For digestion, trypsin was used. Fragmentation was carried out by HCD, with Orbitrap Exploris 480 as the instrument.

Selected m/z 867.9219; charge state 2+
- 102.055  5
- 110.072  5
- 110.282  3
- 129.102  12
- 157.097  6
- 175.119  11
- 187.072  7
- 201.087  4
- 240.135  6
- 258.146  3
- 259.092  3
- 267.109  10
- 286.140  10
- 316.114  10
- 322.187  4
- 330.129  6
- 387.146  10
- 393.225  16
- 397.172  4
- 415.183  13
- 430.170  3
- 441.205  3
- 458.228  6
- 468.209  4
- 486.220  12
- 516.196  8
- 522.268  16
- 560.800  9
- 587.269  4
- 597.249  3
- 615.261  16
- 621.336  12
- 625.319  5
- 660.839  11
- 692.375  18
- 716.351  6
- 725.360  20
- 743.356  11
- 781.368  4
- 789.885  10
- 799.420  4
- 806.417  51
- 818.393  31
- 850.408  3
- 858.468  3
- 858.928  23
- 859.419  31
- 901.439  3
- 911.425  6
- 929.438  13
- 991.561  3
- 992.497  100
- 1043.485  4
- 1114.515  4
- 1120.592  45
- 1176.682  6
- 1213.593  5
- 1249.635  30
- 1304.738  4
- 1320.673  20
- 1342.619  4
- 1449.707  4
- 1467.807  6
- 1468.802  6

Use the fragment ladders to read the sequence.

Precursor at m/z 867.9219 and 2+, hence neutral mass 1733.829 Da.

y ladder (C-terminus first), start = water + proton (19.018):
y1 175.119: +156.101 = R
y2 322.187: +147.068 = F
y3 393.225: +71.038 = A
y4 522.268: +129.043 = E
y5 621.336: +99.068 = V
y6 692.375: +71.039 = A
y7 806.417: +114.042 = N
y8 992.497: +186.080 = W
y9 1120.592: +128.095 = K
y10 1249.635: +129.043 = E
y11 1320.673: +71.038 = A
y12 1449.707: +129.034 = E
Subtract the last y ion from the whole peptide (MH+): 285.13 = a gap that may be E + R, or V + W (this step gives no order)

b ions read from the N-terminal end; the starting point is a proton (1.007):
b(n) 157.097: +156.090 = a gap that may be R, or G + V (this step gives no order)
b(n) 286.140: +129.043 = E
b(n) 415.183: +129.043 = E
b(n) 486.220: +71.037 = A
b(n) 615.261: +129.041 = E
b(n) 743.356: +128.095 = K
b(n) 929.438: +186.082 = W
b(n) 1043.485: +114.047 = N
b(n) 1114.515: +71.030 = A
b(n) 1213.593: +99.078 = V
b(n) 1342.619: +129.026 = E
Beyond the last b ion, up to the whole peptide (MH+, less water): 374.21 = an unresolved gap

These singly charged ions give only part of the sequence: <gap 156.090>EEAEKWNAVEAFR.

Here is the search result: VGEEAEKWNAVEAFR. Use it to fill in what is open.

VG accounts for the 156.090 gap (calc. 156.090).
The peptide's calculated mass is 1733.837 Da.

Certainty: fairly high, 90%
Fragment matches: 102.055 immonium E | 129.102 a_2 | 157.097 b_2 | 175.119 y_1 | 187.072 int(GE) | 201.087 int(EA) | 258.146 a_3 | 259.092 int(EE) | 286.140 b_3 | 316.114 int(GEE) | 322.187 y_2 | 330.129 int(EEA) | 393.225 y_3 | 397.172 b_4-H2O | 415.183 b_4 | 458.228 a_5 | 468.209 b_5-H2O | 486.220 b_5 | 522.268 y_4 | 560.800 y_9++ | 587.269 a_6 | 597.249 b_6-H2O | 615.261 b_6 | 621.336 y_5 | 625.319 y_10++ | 660.839 y_11++ | 692.375 y_6 | 716.351 y_12-H2O++ | 725.360 y_12++ | 743.356 b_7 | 781.368 y_13-NH3++ | 789.885 y_13++ | 806.417 y_7 | 818.393 y_14++ | 858.928 precursor-H2O++ | 859.419 precursor-NH3++ | 901.439 a_8 | 911.425 b_8-H2O | 929.438 b_8 | 992.497 y_8 | 1043.485 b_9 | 1114.515 b_10 | 1120.592 y_9 | 1213.593 b_11 | 1249.635 y_10 | 1320.673 y_11 | 1342.619 b_12 | 1449.707 y_12